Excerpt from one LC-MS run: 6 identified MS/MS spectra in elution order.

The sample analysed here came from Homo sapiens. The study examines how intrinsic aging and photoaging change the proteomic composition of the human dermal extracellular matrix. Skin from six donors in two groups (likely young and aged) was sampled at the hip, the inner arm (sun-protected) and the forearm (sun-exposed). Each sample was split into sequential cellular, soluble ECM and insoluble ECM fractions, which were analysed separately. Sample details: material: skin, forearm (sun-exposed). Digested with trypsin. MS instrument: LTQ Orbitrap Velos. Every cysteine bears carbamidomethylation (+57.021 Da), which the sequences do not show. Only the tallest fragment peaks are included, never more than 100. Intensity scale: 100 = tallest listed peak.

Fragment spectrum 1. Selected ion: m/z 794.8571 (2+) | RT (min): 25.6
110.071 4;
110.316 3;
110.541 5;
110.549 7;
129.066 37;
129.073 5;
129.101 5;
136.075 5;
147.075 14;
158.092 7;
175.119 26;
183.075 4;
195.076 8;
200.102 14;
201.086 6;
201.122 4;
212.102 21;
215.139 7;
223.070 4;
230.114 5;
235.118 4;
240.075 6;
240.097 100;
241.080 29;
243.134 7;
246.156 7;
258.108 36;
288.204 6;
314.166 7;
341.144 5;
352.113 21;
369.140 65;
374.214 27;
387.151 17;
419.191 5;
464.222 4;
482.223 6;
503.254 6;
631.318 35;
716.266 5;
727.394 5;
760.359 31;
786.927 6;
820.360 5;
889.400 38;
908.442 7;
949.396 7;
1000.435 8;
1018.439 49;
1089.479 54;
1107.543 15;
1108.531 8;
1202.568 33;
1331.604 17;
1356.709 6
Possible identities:
#1 EQELAEEEQEQAR (almost certain)
Calculated mass: 1587.7013 Da
Source protein: Trichohyalin (TCHH, Q07283)
Assigned peaks: {"240.097": "b2-H2O", "369.140": "b3-H2O", "1089.479": "y9", "1018.439": "y8", "889.400": "y7", "258.108": "b2", "631.318": "y5", "1202.568": "y10", "760.359": "y6", "241.080": "b2-NH3", "374.214": "y3", "175.119": "y1", "1331.604": "y11", "387.151": "b3", "200.102": "internal-QA", "1000.435": "y8-H2O", "246.156": "y2", "158.092": "y1-NH3", "243.134": "internal-EL", "215.139": "internal-EL-CO", "482.223": "b4-H2O", "503.254": "y4", "201.086": "internal-AE", "230.114": "a2", "183.075": "internal-AE-H2O"}

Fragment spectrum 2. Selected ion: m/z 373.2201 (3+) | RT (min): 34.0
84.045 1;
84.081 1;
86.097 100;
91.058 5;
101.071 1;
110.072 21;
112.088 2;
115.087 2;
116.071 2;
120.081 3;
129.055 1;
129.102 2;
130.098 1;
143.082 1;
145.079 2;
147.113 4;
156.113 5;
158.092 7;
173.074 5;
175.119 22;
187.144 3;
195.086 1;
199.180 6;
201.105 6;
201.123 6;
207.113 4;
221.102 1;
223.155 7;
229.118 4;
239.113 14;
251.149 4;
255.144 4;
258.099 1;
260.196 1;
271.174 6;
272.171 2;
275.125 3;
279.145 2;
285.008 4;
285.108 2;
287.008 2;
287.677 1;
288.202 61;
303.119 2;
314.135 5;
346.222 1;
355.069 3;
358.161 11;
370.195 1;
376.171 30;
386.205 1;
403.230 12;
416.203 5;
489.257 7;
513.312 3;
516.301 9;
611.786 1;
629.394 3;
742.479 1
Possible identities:
#1 THHILIDLR (almost certain)
Calculated mass: 1116.6404 Da
Source protein: Tumor-associated calcium signal transducer 2 (TACSTD2, P09758)
Assigned peaks: {"86.097": "Imm-L/I", "288.202": "y2", "376.171": "b3", "175.119": "y1", "110.072": "Imm-H", "239.113": "b2", "403.230": "y3", "358.161": "b3-H2O", "158.092": "y1-NH3", "223.155": "internal-HI-CO", "489.257": "b4", "271.174": "y2-NH3", "201.123": "internal-ID-CO", "251.149": "internal-HI", "229.118": "internal-ID", "629.394": "y5", "275.125": "internal-HH", "112.088": "Imm-R-NH3", "221.102": "b2-H2O", "386.205": "y3-NH3", "742.479": "y6"}

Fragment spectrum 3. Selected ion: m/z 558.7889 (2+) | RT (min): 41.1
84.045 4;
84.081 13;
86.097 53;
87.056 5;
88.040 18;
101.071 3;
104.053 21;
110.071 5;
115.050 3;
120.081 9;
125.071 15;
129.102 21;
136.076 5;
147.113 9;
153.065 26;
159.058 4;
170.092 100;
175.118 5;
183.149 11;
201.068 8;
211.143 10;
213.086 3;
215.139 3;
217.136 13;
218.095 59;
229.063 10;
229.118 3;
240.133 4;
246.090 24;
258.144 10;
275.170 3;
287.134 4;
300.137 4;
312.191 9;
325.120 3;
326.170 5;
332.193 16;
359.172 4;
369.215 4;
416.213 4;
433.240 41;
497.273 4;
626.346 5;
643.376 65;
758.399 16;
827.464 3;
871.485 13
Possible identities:
#1 NMLDPITGQK (almost certain)
Calculated mass: 1115.5645 Da
Source protein: Envoplakin (EVPL, Q92817)
Assigned peaks: {"643.376": "y6", "218.095": "a2", "86.097": "Imm-L/I", "433.240": "y4", "246.090": "b2", "104.053": "Imm-M", "129.102": "y1-H2O", "88.040": "Imm-D", "758.399": "y7", "332.193": "y3", "871.485": "y8", "84.081": "Imm-K-NH3", "183.149": "internal-PI-CO", "211.143": "internal-PI", "229.063": "b2-NH3", "258.144": "y2-NH3", "312.191": "internal-PIT", "147.113": "y1", "326.170": "internal-LDP", "87.056": "a1", "626.346": "y6-NH3", "287.134": "internal-TGQ", "497.273": "internal-PITGQ", "416.213": "y4-NH3", "84.045": "Imm-Q-NH3", "369.215": "internal-PITG", "359.172": "b3", "275.170": "y2", "101.071": "Imm-Q", "213.086": "internal-DP", "229.118": "internal-LD", "215.139": "internal-IT"}

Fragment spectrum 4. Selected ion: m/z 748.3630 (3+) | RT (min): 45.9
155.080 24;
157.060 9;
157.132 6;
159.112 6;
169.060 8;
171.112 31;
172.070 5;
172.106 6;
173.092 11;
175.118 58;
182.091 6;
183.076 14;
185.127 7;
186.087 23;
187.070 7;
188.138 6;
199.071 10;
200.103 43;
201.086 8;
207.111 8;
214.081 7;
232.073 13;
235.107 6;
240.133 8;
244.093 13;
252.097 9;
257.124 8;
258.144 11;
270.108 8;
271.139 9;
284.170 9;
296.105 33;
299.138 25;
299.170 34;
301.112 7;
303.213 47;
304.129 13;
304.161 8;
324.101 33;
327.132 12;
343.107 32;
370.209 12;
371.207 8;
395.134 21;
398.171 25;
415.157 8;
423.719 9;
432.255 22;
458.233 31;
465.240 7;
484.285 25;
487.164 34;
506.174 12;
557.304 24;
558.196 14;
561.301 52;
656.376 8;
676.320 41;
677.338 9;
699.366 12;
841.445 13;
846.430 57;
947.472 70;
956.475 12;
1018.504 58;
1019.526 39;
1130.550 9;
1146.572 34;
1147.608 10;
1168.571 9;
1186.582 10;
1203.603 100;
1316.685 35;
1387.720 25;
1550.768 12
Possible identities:
#1 VAQACYYALGQATGLDEEKR (almost certain)
Calculated mass: 2242.0688 Da
Source protein: Trichohyalin (TCHH, Q07283)
Assigned peaks: {"1203.603": "y11", "947.472": "y8", "175.118": "y1", "1018.504": "y9", "846.430": "y7", "561.301": "y4", "303.213": "y2", "200.103": "internal-AQ", "676.320": "y5", "1316.685": "y12", "487.164": "internal-CYY", "299.170": "b3", "1146.572": "y10", "324.101": "internal-CY", "296.105": "internal-CY-CO", "171.112": "b2", "1387.720": "y13", "299.138": "internal-YY-CO", "398.171": "internal-YYA", "155.080": "internal-AT-H2O", "186.087": "internal-GQ", "432.255": "y3", "558.196": "internal-ACYY", "232.073": "internal-AC", "327.132": "internal-YY", "1550.768": "y14", "370.209": "b4", "258.144": "internal-EK", "173.092": "internal-AT", "1186.582": "y11-NH3", "423.719": "y7 2+", "271.139": "internal-AQA", "257.124": "internal-GQA", "240.133": "internal-EK-H2O", "207.111": "internal-YA-CO", "465.240": "y8-H2O 2+", "185.127": "internal-AL", "235.107": "internal-YA", "172.106": "internal-AQ-CO", "157.132": "internal-AL-CO"}

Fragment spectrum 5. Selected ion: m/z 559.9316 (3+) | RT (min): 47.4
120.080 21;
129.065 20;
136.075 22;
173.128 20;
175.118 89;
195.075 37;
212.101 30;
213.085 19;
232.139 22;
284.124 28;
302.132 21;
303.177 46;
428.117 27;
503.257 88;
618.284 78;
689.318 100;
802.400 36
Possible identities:
#1 QCSSLQTAIADAEQR (highly likely)
Calculated mass: 1676.7788 Da
Source protein: Keratin, type II cytoskeletal 75 (KRT75, O95678)
Assigned peaks: {"689.318": "y6", "175.118": "y1", "503.257": "y4", "618.284": "y5", "303.177": "y2", "802.400": "y7"}

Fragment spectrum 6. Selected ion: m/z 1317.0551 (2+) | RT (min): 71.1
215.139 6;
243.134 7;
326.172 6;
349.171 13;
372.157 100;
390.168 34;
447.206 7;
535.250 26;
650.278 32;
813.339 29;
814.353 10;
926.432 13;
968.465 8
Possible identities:
#1 EIM(ox)WINDCEEEELLYDWSDK (highly likely)
Calculated mass: 2632.0985 Da
Source protein: Desmoplakin (DSP, P15924)
Assigned peaks: {"372.157": "b3-H2O", "390.168": "b3", "650.278": "y5", "813.339": "y6", "535.250": "y4", "349.171": "y3", "926.432": "y7", "447.206": "internal-IM(ox)W", "243.134": "b2", "326.172": "b3-CH4SO", "215.139": "a2"}